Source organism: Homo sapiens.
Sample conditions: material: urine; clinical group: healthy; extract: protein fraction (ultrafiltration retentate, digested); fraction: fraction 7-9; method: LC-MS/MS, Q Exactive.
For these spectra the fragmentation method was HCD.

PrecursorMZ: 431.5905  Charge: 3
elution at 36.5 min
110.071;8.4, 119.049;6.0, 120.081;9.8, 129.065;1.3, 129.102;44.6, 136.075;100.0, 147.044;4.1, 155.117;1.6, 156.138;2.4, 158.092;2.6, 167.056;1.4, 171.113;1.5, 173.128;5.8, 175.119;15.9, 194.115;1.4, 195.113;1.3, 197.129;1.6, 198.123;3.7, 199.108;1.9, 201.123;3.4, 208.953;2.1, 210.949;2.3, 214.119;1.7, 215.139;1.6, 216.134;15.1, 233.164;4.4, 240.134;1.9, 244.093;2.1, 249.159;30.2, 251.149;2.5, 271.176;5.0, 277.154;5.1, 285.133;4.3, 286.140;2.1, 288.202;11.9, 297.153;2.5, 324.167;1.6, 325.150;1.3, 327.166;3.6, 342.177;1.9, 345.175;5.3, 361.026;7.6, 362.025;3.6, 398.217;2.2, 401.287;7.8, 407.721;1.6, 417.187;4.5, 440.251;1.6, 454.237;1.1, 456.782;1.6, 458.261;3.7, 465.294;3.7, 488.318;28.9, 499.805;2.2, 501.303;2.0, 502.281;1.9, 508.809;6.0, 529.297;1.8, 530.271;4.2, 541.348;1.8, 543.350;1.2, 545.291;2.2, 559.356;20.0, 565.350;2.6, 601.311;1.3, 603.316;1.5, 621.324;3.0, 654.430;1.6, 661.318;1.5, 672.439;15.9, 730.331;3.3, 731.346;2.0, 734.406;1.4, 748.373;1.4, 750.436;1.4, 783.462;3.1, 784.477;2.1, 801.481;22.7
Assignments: 175.12 (y(1) +R) | 288.20 (y(2) +L) | 401.29 (y(3) +L) | 488.32 (y(4) +S) | 559.36 (y(5) +A) | 672.44 (y(6) +L) | 801.48 (y(7) +E) | 465.29 (y(8)^2 +K) | 508.81 (y(9)^2 +S) | 565.35 (y(10)^2 +L) | 277.15 (b(2) +YL) | 621.32 (b(5) +SKE) | 734.41 (b(6) +L) | 158.09 (y(1)-NH3) | 271.18 (y(2)-NH3) | 541.35 (y(5)-H2O) | 654.43 (y(6)-H2O) | 456.78 (y(8)-NH3^2) | 499.81 (y(9)-H2O^2) | 603.32 (b(5)-H2O) | 249.16 (a(2)) | 173.13 (internal LS-CO) | 198.12 (internal SK-H2O) | 201.12 (internal LS) | 216.13 (internal SK) | 327.17 (internal SKE-H2O) | 345.18 (internal SKE) | 458.26 (internal LSKE) | 136.08 (imm. Y)
Leading candidate: YLSKELASLLR (prob. 99%)
Modified residues: none; Precursor mass error: -0.2 ppm; Explained intensity: 66%; Taxon: Homo sapiens; Measured neutral mass: 1291.750 Da